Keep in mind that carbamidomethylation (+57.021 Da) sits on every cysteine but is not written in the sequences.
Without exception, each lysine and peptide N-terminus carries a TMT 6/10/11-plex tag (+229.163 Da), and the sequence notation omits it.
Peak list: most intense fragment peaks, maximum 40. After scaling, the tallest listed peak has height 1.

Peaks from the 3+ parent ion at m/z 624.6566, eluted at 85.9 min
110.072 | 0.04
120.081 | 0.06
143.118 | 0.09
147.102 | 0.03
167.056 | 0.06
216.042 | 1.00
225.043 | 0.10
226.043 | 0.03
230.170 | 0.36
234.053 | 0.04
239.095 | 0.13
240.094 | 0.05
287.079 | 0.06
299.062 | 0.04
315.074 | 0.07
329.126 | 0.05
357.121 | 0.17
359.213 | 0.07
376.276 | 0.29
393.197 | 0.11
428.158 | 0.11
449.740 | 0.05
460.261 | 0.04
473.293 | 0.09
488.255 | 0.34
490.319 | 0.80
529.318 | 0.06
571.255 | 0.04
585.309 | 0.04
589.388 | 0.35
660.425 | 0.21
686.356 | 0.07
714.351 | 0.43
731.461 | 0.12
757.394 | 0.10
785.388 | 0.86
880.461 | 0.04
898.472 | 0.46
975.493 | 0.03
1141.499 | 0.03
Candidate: EEPEALY[+79.9663]AAVNK (firm)
Modifications: phosphorylation on Y7; Chemical formula: C75[13C]8H133N16[15N]2O28P; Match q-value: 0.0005; Source protein: Intersectin-2 (ITSN2, Q9NZM3); Neutral mass: 1870.948 Da
Ions assigned:
216.042 immonium Y(ph)
785.388 b5+
490.319 y2+
898.472 b6+
714.351 b4+
230.170 intact tag
589.388 y3+
488.255 b2+
376.276 y1+
660.425 y4+
357.121 int. LY[+79.9663]
731.461 y5+
428.158 int. ALY[+79.9663]
757.394 a5+
473.293 y2-NH3+
315.074 int. Y[+79.9663]A
686.356 a4+
359.213 b1+
287.079 int. Y[+79.9663]A-CO
329.126 int. LY[+79.9663]-CO
880.461 b6-H2O+
585.309 b3+
460.261 a2+
1141.499 b7+

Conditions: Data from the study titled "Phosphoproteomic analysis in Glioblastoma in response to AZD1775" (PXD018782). Material from Homo sapiens was analysed. Sample details: strain: patient-derived xenograft line GBM22; material: glioblastoma xenograft tumour tissue; health: glioblastoma; method: TMT6plex labelling. Digestion enzyme: trypsin. Fragmentation used: HCD.